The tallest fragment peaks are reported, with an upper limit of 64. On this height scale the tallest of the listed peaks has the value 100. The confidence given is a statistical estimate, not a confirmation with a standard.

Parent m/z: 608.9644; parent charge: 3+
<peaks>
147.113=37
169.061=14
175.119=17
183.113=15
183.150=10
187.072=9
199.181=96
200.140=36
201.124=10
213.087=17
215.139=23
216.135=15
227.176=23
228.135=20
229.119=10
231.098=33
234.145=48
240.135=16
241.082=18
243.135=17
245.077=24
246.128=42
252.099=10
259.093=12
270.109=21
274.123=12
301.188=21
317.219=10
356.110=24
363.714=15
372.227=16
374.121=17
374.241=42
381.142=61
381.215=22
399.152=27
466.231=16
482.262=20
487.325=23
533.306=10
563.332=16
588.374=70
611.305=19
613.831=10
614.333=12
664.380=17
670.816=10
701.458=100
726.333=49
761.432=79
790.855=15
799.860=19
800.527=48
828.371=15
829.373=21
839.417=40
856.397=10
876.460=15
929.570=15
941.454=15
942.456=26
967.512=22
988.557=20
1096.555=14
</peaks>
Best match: LLEEDEEKIDETFSK - almost certain, 99%
Modifications: none | Molecular formula: C79H125N17O32 | Share of listed intensity explained: 31% | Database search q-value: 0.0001 | Protein match: 7TM-HD extracellular (HMPREF0397_0582, D5RBJ7) | Protein positions: 160-174 | Order taken from the database: D5-E6
What each peak is:
147.113	y1
199.181	a2
216.135	y2-H2O
227.176	b2
234.145	y2
356.110	int EED-H2O
374.121	int EED
381.215	y3
482.262	y4
611.305	y5
670.816	y11^2+
726.333	y6
790.855	y13-H2O^2+
799.860	y13^2+
839.417	y7
856.397	y14^2+
967.512	y8
1096.555	y9

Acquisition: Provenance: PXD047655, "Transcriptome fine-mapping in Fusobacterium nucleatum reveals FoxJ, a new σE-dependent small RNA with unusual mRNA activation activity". This sample is of Fusobacterium nucleatum subsp. nucleatum ATCC 23726 origin. Experimental condition: strain: ATCC 23726; material: cells; genome: NZ_CP028109.1. The enzyme used for digestion was trypsin. Recorded with HCD fragmentation (instrument: Orbitrap Fusion).